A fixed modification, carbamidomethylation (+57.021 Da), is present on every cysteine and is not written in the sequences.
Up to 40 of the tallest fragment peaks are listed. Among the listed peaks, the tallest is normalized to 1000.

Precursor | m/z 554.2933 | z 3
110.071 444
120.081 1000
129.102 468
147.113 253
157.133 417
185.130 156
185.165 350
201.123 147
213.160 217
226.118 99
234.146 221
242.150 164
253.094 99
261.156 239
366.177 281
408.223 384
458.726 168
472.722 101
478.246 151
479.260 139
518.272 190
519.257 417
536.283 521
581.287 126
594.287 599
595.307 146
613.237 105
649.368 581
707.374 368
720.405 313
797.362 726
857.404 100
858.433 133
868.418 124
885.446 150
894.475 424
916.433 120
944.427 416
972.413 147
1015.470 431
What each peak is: 147.113 -> y1+, 234.146 -> y2+, 366.177 -> b3+, 479.260 -> b4+, 594.287 -> b5+, 707.374 -> b6+, 129.102 -> y1-H2O+, 201.123 -> a2+, 110.071 -> immonium H
Candidate peptides:
1. DIHLDLPS(-18.01)NNNLVSK (30%)

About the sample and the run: Species sampled: Homo sapiens. Sample details: material: cell lysate affinity pull-down. Proteolytic enzyme: trypsin. MS instrument: Q Exactive Plus | fragmentation: HCD.